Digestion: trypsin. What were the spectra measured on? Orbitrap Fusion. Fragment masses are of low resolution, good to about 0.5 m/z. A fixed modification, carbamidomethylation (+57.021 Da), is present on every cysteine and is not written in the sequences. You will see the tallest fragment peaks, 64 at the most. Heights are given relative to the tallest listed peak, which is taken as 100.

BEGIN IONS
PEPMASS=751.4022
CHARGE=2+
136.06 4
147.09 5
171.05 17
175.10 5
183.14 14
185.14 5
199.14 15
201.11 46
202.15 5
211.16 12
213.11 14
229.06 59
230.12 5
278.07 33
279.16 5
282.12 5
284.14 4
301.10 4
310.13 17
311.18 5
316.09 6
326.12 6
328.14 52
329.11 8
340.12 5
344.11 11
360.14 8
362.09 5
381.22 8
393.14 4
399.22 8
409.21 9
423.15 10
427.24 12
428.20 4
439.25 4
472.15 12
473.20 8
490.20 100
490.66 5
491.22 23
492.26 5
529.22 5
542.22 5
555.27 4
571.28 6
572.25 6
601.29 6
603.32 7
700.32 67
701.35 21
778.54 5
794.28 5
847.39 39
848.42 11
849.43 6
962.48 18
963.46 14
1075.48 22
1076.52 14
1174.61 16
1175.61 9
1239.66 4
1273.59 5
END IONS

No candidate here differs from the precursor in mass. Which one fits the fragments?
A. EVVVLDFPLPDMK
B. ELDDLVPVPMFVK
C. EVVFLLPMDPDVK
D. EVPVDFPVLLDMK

A fits best.

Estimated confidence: confident
Peak assignments: 147.09 [y1], 201.11 [a2], 211.16 [b2-H2O], 229.06 [b2], 278.07 [y2], 310.13 [b3-H2O], 328.14 [b3], 393.14 [y3], 399.22 [a4], 409.21 [b4-H2O], 427.24 [b4], 428.20 [b4 isotope], 472.15 [y4-H2O], 490.20 [y4], 529.22 [y9-H2O^2], 603.32 [y5], 700.32 [y6], 701.35 [y6 isotope], 847.39 [y7], 848.42 [y7 isotope], 962.48 [y8], 963.46 [y8 isotope], 1075.48 [y9], 1076.52 [y9 isotope], 1174.61 [y10], 1175.61 [y10 isotope], 1273.59 [y11]